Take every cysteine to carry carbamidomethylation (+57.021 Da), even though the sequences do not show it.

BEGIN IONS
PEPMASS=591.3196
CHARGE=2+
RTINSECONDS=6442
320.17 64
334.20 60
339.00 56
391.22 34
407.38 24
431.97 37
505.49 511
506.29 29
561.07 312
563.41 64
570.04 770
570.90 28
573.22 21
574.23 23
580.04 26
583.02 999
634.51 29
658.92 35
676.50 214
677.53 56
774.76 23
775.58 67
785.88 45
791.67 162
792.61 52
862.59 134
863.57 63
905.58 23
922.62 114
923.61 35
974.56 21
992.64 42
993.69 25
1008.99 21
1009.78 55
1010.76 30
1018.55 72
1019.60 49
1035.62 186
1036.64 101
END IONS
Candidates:
1) [Carbamyl]-EFADLRFIK | 90%
Modifications: carbamylation on the N-terminus | Elemental formula: C55H84N14O15 | Precursor mass error: +0.5 ppm | Bond coverage: 8 of 8 | Source protein: Proline--tRNA ligase (proS, O31755) | Observed mass: 1180.625 Da | Residues whose order the peaks leave open: none
Annotated peaks: y3 (407.38), y4 (563.41), y5 (676.50), y5^2 (339.00), y6 (791.67), y7 (862.59), y7^2 (431.97), y8 (1009.78), y8^2 (505.49), b2 (320.17), b3 (391.22), b4 (506.29), b6 (775.58), b7 (922.62), b8 (1035.62), y8-NH3 (992.64), b7-NH3 (905.58), b8-NH3 (1018.55), y5 13C (677.53), y6 13C (792.61), y7 13C (863.57), b7 13C (923.61), y8-NH3 13C (993.69), y8 13C (1010.76), b8-NH3 13C (1019.60), b8 13C (1036.64)

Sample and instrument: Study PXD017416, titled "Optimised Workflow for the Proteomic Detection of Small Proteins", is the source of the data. Sample origin: Bacillus subtilis subsp. subtilis str. 168. The sample: strain: 168 trp+; material: cells; extract: Lys-C digest; method: LTQ Orbitrap Elite, CID. Frag. method: CID. Fragment tolerance: 0.5 m/z.